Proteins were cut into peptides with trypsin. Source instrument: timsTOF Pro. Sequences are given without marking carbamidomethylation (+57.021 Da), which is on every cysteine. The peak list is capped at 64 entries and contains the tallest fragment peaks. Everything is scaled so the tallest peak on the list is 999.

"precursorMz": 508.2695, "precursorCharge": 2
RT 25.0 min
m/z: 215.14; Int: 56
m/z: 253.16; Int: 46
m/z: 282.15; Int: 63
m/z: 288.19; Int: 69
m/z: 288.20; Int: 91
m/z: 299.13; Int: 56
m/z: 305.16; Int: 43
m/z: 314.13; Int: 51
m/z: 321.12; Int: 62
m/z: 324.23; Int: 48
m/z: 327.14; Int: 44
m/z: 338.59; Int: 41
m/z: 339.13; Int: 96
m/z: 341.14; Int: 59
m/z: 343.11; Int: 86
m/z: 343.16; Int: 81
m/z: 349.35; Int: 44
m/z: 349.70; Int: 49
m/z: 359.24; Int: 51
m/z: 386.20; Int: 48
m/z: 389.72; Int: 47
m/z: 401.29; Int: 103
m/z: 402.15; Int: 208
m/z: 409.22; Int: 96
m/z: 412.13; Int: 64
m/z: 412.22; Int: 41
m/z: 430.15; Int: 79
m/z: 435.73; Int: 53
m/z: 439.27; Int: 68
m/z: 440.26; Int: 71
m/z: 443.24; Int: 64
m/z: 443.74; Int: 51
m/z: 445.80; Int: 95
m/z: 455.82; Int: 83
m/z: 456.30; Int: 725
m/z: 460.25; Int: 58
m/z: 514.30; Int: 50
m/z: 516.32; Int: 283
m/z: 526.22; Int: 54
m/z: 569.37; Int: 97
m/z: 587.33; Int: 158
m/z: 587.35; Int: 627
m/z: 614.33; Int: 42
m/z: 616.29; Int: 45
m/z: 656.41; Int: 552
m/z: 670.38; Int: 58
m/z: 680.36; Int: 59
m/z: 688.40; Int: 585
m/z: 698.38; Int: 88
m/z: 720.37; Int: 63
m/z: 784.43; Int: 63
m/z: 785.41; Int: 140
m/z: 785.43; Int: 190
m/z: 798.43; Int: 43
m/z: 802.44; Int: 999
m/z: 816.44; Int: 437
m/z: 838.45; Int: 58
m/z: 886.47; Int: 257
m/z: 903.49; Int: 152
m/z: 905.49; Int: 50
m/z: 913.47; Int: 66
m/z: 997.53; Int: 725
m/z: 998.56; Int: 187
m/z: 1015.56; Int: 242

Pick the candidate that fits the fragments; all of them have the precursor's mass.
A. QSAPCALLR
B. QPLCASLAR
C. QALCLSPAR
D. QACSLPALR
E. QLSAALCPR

Candidate D, QACSLPALR. Matched b and y ions: 2 for A, 1 for B, 1 for C, 6 for D and 0 for E.

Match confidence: firm
Fragment ions:
y4 456.30
y6 656.41
y7 816.44
y5 569.37
y2 288.20
b3-17 343.11
b4-17 430.15
y4-17 439.27
y8-17(2+) 435.73
y3 359.24
y7-18 798.43
Another precursor seems to contribute: LTNTADLIR (2+, m/z 508.79): y3 401.29, y4 516.32, y5 587.35, b6 616.29, y6 688.40, y7 802.44, y8 903.49